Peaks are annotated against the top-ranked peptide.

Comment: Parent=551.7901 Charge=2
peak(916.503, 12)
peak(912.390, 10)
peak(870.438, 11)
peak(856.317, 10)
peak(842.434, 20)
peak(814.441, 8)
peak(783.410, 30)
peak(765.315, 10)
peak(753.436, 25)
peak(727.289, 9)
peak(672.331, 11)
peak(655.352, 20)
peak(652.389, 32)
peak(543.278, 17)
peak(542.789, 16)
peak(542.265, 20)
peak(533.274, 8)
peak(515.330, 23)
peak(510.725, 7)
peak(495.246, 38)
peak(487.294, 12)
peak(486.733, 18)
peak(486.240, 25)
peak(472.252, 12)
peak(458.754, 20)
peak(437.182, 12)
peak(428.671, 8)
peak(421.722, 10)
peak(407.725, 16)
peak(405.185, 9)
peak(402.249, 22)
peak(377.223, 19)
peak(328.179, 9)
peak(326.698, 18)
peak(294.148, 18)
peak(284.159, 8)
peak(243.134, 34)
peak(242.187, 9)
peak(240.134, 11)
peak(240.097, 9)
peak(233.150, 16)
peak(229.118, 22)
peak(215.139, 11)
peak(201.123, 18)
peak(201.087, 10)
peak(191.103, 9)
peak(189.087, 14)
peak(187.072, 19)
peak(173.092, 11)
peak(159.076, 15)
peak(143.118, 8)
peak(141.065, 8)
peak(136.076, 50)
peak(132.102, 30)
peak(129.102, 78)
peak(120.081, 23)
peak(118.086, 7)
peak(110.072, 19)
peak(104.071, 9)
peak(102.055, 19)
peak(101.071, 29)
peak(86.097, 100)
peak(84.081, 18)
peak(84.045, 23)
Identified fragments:
| m/z | ion |
|---|---|
| 132.102 | y1 +I |
| 402.249 | y3 +RN |
| 515.330 | y4 +I |
| 652.389 | y5 +H |
| 326.698 | y5++ |
| 753.436 | y6 +T |
| 377.223 | y6++ |
| 916.503 | y7 +Y |
| 458.754 | y7++ |
| 187.072 | b2 +GE |
| 486.240 | b8++ |
| 229.118 | y2-NH3 |
| 159.076 | a2 |
| 543.278 | precursor-NH3++ |
| 84.045 | E-H2O immonium |
| 86.097 | L/I immonium |
| 102.055 | E immonium |
| 110.072 | H immonium |
| 136.076 | Y immonium |
Possible sequences:
  GEYTHIRNI, fairly confident, 90%
Monoisotopic mass: 1101.5567 Da | Error: +8.1 ppm | Intensity explained: 43% | Bond coverage: 6 of 8 | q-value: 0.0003 | Protein's organism: Homo sapiens | Neutral mass: 1101.566 Da

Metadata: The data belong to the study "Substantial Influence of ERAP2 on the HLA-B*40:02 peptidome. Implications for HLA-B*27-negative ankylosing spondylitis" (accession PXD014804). The material is from Homo sapiens. Conditions of this sample: strain: HMy2.C1R transfected with HLA-B*40:02; material: B lymphoblastoid cells; extract: HLA class I-bound peptides (W6/32 immunoaffinity, acid elution). Data were acquired on peptides that had not been treated with a protease. Instrument: Q Exactive, HCD.